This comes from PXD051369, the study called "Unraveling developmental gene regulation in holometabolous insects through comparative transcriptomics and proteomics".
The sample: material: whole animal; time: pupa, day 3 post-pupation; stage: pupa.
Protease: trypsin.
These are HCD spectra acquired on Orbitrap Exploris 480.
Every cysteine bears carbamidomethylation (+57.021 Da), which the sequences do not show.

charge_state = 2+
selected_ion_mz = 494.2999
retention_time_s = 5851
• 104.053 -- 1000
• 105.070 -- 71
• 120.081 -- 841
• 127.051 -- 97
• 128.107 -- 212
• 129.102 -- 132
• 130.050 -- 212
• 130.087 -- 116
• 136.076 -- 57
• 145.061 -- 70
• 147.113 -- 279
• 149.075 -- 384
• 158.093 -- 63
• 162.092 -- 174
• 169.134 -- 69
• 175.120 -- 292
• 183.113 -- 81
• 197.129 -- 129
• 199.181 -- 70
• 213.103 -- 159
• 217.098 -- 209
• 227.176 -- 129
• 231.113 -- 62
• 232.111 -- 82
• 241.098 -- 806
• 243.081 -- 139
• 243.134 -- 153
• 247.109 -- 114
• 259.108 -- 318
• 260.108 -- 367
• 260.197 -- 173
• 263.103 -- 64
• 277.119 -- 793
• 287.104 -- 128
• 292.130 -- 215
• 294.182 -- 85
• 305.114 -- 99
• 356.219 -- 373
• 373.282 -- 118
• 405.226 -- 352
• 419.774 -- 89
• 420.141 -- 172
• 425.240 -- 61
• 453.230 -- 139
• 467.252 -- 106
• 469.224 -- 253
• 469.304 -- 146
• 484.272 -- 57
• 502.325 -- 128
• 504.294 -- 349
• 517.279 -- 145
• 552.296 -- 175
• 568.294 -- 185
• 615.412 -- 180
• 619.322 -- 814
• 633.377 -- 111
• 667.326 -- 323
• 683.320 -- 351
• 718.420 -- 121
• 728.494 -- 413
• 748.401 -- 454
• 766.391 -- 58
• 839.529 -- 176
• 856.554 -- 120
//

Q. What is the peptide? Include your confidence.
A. MQLLEIIK
Reliability: very strong
Alternatives: n/a

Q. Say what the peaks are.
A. y1 (147.113), y2 (260.197), y3 (373.282), y4 (502.325), y5 (615.412), y6 (728.494), y7 (856.554), b2 (260.108), y1-H2O (129.102), y1-NH3 (130.087), y7-NH3 (839.529), y7-H2O^2 (419.774), b2-NH3 (243.081), a2 (232.111), internal-LLE (356.219), internal-LLEI (469.304), imm. M (104.053)

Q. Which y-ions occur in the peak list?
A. y1, y2, y3, y4, y5, y6 and y7.